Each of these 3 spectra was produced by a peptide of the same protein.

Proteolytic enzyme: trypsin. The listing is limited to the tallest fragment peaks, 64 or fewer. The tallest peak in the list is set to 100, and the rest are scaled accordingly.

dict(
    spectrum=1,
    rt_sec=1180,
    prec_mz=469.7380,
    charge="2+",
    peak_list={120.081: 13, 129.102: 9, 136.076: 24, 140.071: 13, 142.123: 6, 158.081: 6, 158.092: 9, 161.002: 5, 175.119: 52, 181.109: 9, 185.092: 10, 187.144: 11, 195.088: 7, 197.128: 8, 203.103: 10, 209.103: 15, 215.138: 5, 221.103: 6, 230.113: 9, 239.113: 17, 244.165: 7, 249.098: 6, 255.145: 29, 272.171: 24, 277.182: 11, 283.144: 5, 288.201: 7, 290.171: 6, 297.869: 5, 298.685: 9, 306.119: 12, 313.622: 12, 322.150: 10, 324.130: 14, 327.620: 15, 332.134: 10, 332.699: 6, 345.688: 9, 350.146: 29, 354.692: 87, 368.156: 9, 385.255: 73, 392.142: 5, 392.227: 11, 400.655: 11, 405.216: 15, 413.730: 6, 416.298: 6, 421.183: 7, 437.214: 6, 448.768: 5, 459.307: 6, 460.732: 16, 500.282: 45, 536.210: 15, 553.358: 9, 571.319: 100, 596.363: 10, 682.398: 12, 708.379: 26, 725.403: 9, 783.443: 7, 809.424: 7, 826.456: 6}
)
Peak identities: 175.119 = y1 +R; 272.171 = y2 +P; 385.255 = y3 +L; 500.282 = y4 +D; 571.319 = y5 +A; 708.379 = y6 +H; 354.692 = y6++; 809.424 = y7 +T; 405.216 = y7++; 368.156 = b3 +ETH; 158.092 = y1-NH3; 255.145 = y2-NH3; 345.688 = y6-H2O++; 350.146 = b3-H2O; 421.183 = b4-H2O; 536.210 = b5-H2O; 203.103 = a2; 460.732 = precursor-H2O++; 181.109 = int(HA-CO); 209.103 = int(HA); 221.103 = int(TH-H2O); 239.113 = int(TH); 324.130 = int(HAD); 437.214 = int(HADL)
Suggested sequence: ETHADLPR (99%)

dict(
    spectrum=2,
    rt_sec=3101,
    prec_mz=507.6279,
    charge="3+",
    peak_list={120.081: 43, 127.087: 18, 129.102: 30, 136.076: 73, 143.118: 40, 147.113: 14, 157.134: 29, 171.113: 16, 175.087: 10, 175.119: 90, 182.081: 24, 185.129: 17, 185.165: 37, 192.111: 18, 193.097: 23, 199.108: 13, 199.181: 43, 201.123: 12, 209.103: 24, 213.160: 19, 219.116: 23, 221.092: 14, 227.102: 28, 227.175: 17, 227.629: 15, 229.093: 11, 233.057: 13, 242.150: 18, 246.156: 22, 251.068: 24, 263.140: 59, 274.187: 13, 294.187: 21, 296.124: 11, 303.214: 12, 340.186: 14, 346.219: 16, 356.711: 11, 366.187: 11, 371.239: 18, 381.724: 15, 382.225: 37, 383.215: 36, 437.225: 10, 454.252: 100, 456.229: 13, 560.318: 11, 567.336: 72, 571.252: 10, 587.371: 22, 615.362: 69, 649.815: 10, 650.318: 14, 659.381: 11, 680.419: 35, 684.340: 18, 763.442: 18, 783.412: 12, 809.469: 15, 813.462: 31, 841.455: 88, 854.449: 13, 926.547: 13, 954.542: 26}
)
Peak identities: 175.119 = y1 +R; 246.156 = y2 +A; 383.215 = y3 +H; 192.111 = y3++; 454.252 = y4 +A; 227.629 = y4++; 567.336 = y5 +L; 680.419 = y6 +L; 809.469 = y7 +E; 371.239 = b3 +LTR; 615.362 = b5 +PF; 356.711 = b6++ +P; 841.455 = b7 +E; 954.542 = b8 +L; 366.187 = y3-NH3; 437.225 = y4-NH3; 219.116 = y4-NH3++; 813.462 = a7; 926.547 = a8; 157.134 = int(LA-CO); 185.129 = int(LA); 199.108 = int(PE-CO); 199.181 = int(LL-CO); 209.103 = int(AH); 227.102 = int(PE); 227.175 = int(LL); 340.186 = int(PEL); 120.081 = immonium F
Suggested sequence: LTRPFPELLAHAR (99%)

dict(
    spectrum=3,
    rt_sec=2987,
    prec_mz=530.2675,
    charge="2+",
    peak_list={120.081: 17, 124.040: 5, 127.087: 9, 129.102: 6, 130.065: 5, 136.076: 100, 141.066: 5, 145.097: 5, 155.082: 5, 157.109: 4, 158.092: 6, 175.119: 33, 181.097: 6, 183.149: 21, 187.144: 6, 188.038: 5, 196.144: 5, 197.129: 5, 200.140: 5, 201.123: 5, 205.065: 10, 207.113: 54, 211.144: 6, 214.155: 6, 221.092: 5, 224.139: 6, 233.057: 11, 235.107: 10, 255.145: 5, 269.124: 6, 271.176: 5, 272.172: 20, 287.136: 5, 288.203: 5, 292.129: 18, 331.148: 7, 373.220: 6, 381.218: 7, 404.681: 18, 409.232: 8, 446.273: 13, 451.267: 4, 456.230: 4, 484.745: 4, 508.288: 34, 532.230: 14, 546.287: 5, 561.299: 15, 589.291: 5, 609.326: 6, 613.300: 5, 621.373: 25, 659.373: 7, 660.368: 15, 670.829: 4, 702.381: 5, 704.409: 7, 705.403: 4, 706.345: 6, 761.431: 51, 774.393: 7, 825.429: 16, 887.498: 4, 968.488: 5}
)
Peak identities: 175.119 = y1 +R; 288.203 = y2 +L; 451.267 = y3 +Y; 508.288 = y4 +G; 621.373 = y5 +I; 825.429 = y7 +GM(ox); 235.107 = b2 +AY; 292.129 = b3 +G; 157.109 = y1-H2O; 158.092 = y1-NH3; 271.176 = y2-NH3; 704.409 = y6-CH4SO; 761.431 = y7-CH4SO; 207.113 = a2; 205.065 = int(GM(ox)); 221.092 = int(YG); 136.076 = immonium Y
Suggested sequence: AYGM(ox)IGYLR (99%)
Probable co-eluting peptide: ATNLVDGLTR, 2+, precursor 530.29. Ions: 287.136 = b3; 446.273 = y4; 561.299 = y5; 660.368 = y6; 887.498 = y8

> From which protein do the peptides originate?
NEDD8-activating enzyme E1 regulatory subunit (PTSG_08875, F2UKY6, Salpingoeca rosetta).

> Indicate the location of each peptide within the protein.
AYGMIGYLR (158-166), LTRPFPELLAHAR (187-199), ETHADLPR (229-236).

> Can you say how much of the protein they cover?
30 of 525 residues covered (6%).